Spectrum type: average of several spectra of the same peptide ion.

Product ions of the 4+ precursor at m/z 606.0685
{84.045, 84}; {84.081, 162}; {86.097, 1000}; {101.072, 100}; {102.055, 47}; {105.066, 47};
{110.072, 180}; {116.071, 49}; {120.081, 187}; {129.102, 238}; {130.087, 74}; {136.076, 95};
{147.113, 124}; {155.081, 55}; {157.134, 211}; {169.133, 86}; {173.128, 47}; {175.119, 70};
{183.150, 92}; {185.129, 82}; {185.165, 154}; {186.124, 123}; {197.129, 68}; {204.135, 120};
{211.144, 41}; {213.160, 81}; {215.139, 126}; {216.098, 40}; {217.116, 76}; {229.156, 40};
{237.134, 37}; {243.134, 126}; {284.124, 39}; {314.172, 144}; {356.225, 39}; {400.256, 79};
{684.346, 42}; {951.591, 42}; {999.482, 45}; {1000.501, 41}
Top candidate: LAGVAHVTISQWERDETQPVGK - tentative, 60%
Assigned peaks:
imm L/I	86.097
y_1-H2O	129.102
a_2	157.134
imm H	110.072
imm K-NH3	84.081
TI internal	215.139
y_1	147.113
y_2-H2O	186.124
y_2	204.135
imm Q	101.072
PV-CO internal	169.133
imm E-H2O	84.045
b_2	185.129
y_4	400.256
y_1-NH3	130.087
PV internal	197.129
imm E	102.055
SQ internal	216.098
HV internal	237.134

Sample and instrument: The sample was taken from Escherichia coli. The spectra were recorded with HCD fragmentation.